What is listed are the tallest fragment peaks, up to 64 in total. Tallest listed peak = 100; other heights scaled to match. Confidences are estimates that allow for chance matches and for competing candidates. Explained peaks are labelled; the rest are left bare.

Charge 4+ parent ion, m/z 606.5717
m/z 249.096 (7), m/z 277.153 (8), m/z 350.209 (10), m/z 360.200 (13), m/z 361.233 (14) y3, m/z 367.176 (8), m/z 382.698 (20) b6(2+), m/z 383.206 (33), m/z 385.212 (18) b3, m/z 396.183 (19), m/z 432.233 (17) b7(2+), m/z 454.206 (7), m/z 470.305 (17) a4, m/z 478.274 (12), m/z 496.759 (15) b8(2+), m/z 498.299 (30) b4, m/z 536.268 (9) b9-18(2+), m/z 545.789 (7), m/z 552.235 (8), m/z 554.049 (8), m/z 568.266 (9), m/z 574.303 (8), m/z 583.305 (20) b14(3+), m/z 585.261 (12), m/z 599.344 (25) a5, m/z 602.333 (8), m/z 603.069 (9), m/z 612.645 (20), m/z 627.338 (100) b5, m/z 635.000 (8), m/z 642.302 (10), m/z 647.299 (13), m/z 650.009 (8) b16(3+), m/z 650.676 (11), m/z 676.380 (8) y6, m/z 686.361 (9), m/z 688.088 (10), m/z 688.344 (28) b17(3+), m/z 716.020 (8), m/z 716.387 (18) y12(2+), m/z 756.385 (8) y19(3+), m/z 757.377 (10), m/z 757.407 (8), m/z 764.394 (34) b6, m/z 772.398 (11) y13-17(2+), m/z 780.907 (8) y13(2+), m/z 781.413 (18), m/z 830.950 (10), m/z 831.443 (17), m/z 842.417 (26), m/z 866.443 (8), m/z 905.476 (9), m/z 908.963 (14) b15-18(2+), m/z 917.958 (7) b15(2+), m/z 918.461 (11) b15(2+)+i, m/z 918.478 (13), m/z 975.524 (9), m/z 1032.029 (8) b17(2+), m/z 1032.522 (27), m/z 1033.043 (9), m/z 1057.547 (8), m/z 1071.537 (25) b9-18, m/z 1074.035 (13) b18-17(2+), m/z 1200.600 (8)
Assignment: REVLEHVEPLRPYESLDTLK
Reliability: strong
PTMs: none
Elemental formula: C108H175N29O34
Precursor error: -11.5 ppm
Backbone bonds with an ion: 11 of 19
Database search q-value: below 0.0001
Neutral mass: 2422.258 Da
Order not fixed by the main ion series: E2-V3, P9-E14, T18-K20

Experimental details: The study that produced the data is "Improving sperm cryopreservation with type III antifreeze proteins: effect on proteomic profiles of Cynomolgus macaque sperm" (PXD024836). Experimental condition: organism: Macaca fascicularis; material: sperm. The proteins had been digested by trypsin. The instrument used was timsTOF Pro.